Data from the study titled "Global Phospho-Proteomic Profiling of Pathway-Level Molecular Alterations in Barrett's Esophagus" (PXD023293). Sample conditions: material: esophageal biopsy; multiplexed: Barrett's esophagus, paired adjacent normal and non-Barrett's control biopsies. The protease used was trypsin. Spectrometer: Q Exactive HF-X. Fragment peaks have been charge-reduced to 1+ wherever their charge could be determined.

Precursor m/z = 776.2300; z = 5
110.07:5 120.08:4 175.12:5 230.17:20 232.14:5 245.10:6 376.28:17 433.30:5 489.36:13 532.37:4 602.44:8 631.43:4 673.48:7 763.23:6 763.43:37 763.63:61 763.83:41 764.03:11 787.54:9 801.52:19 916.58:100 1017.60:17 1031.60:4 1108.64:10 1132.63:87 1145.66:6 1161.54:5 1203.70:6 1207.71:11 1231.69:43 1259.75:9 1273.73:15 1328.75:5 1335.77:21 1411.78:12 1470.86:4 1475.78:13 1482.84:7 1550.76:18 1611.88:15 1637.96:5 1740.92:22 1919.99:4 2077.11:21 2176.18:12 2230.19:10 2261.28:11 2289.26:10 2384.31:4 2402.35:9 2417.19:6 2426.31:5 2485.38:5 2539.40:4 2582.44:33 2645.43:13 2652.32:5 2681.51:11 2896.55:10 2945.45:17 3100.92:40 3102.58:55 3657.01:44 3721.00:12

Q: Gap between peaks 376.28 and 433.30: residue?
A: The distance between the peaks is 57.02, which fits the residue mass of glycine (G), 57.02.

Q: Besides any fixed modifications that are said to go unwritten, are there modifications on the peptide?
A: Yep: a TMT 6/10/11-plex tag on the N-terminus, a TMT 6/10/11-plex tag on K2, oxidation on M9, a TMT 6/10/11-plex tag on K15, carbamidomethylation on C16 and a TMT 6/10/11-plex tag on K26.

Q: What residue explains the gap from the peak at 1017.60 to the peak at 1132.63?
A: A residue mass of 115.03, that of aspartate (D), matches the observed gap of 115.03.

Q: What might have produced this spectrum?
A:
#1 [TMT6plex]-VK[TMT6plex]DTDDVPM[Oxidation]ILVGNK[TMT6plex]C[Carbamidomethyl]DLEDERVVGK[TMT6plex] (confidence 0.99)

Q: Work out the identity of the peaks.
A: {"230.17": "whole tag", "376.28": "y1", "433.30": "y2", "532.37": "y3", "631.43": "y4", "763.43": "parent-CH4SO^5", "763.63": "parent-CH4SO^5 isotope", "763.83": "parent-CH4SO^5 2nd isotope", "764.03": "parent-CH4SO^5 3rd isotope", "787.54": "y5", "801.52": "b3", "916.58": "y6", "1017.60": "b5", "1031.60": "y7", "1132.63": "b6", "1203.70": "a7", "1231.69": "b7", "1273.73": "y9", "1328.75": "b8", "1411.78": "b9-CH4SO", "1475.78": "b9", "1637.96": "b11-CH4SO", "2077.11": "y14", "2176.18": "y15", "2289.26": "y16", "2402.35": "y17", "2485.38": "y18-CH4SO", "2582.44": "y19-CH4SO", "2681.51": "y20-CH4SO"}

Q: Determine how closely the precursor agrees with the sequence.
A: From the calculated m/z, 776.2302, an error of -0.3 ppm follows.

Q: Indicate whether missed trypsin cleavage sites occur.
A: 3, C-terminal to K2, K15 and R22.

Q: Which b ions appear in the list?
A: b3, b5, b6, b7, b8 and b9.

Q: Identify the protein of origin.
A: Ras-related protein Rap-1b (RAP1B, P61224), residues 103 to 128; it is shared, with other genes numbering 1.